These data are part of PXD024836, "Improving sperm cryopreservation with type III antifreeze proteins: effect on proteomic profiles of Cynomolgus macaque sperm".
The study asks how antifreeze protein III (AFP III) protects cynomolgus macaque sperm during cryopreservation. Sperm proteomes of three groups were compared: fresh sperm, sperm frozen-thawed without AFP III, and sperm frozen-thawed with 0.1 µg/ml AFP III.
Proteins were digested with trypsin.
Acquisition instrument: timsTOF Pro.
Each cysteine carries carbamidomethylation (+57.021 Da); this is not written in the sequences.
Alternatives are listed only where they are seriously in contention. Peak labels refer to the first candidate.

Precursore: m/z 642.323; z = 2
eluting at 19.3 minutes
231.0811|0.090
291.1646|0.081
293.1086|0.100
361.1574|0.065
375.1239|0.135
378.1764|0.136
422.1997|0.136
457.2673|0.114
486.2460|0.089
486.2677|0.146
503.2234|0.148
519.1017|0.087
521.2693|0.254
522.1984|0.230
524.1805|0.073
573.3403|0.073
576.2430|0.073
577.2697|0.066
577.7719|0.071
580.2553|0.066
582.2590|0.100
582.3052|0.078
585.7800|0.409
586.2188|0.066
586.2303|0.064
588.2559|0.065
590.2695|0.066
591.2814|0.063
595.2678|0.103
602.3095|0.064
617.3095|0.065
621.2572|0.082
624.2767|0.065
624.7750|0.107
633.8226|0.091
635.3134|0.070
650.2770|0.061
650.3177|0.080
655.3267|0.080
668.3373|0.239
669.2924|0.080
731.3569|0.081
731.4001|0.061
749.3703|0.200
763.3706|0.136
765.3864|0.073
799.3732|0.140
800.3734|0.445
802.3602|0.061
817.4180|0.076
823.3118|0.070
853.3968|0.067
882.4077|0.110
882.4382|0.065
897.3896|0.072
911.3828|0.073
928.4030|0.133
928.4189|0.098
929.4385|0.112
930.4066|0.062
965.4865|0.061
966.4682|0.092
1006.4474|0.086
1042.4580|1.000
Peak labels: 291.16 [y3], 422.20 [y4], 503.22 [internal KNEM], 521.27 [y5], 522.20 [internal NEMF], 577.27 [y10-17^2], 577.77 [y10-17^2 13C], 585.78 [y10^2], 650.32 [y6-18], 668.34 [y6], 763.37 [b6], 799.37 [y7], 911.38 [y8-17], 928.42 [y8], 1042.46 [y9]
Candidates:
1. LKNEMFVMSGK [confident, 99%]
Mods: none; Precursor neutral mass: 1282.631 Da